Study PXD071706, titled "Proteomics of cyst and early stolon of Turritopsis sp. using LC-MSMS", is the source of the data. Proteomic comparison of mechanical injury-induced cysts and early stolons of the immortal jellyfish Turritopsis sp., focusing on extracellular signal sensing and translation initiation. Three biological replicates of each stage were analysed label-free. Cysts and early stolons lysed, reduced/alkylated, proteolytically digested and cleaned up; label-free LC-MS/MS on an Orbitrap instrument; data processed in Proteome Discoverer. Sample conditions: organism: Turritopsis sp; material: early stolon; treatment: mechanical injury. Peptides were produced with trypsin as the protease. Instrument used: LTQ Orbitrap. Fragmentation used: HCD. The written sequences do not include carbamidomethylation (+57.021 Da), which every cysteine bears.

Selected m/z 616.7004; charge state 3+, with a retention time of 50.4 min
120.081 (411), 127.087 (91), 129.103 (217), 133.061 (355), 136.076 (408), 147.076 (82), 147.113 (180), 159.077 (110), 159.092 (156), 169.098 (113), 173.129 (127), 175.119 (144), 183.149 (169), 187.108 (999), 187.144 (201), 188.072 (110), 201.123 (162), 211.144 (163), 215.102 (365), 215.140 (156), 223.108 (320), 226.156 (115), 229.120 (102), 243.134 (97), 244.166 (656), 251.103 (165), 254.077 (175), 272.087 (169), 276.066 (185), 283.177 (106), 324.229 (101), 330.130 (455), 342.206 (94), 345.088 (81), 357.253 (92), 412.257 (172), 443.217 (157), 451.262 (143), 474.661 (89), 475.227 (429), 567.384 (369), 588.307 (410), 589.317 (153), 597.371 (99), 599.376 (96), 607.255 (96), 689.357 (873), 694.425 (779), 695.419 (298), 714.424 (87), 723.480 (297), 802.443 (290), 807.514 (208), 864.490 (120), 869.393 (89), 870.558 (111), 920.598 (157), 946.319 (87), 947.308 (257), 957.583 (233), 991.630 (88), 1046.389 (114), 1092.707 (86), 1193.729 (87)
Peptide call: DVDVIITTALIPGKPAPK, probability 98%
Chemical formula: C85H146N20O25
Calculated mass: 1847.0768 Da
Precursor error: +1.4 ppm
Intensity explained: 34%
Bond coverage: 11 of 17
Fragment ions:
147.113 → y1
244.166 → y2
412.257 → y4
597.371 → y6
694.425 → y7
807.514 → y8
920.598 → y9
991.630 → y10
1193.729 → y12
215.102 → b2
330.130 → b3
129.103 → y1-H2O
226.156 → y2-H2O
187.108 → a2
283.177 → internal PGK
324.229 → internal LIP